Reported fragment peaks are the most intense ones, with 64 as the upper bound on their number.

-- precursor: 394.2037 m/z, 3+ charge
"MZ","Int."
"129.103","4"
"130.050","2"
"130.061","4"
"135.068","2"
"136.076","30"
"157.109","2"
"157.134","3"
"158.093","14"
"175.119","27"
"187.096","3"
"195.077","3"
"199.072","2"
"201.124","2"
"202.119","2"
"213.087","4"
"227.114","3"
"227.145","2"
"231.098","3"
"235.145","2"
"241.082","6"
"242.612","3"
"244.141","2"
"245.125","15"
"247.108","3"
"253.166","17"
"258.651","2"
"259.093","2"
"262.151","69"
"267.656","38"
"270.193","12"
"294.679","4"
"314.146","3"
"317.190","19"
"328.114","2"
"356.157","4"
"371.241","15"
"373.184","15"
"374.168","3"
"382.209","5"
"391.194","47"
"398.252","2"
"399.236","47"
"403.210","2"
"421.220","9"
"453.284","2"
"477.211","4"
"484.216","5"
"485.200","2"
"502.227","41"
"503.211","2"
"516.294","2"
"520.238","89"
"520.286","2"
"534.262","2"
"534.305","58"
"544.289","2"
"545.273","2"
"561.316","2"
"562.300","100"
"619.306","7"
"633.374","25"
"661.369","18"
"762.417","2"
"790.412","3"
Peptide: LREYVEESR
Confidence: confident, 99%
Precursor mass error: +0.7 ppm
Share of listed intensity explained: 83%
Protein: TPR repeat containing periplasmic protein (SMUL_0694, A0AA86DXE3)
Position in protein: 61-69
Order not shown by the fragments: none
Fragment ions:
y1	175.119
y2	262.151
y3	391.194
y4	520.238
y5	619.306
y8++	534.262
b2	270.193
b3	399.236
b4	562.300
b5	661.369
b6	790.412
y1-H2O	157.109
y1-NH3	158.093
y2-H2O	244.141
y2-NH3	245.125
y3-H2O	373.184
y3-NH3	374.168
y3-H2O++	187.096
y4-H2O	502.227
y4-NH3	503.211
b2-NH3	253.166
b3-NH3	382.209
b4-H2O	544.289
b4-NH3	545.273
a3	371.241
a4	534.305
a5	633.374
a6	762.417
int(EE-CO)	231.098
int(EE-H2O)	241.082
int(EE)	259.093
imm. Y	136.076

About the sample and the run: Species in the dataset: Sulfurospirillum multivorans and Sulfurospirillum cavolei NBRC 109482. Experimental condition: material: cells; extract: crude extract, short SDS gel cleanup. Proteins were cut into peptides with trypsin. Note that the data were acquired on Orbitrap Fusion with HCD fragmentation.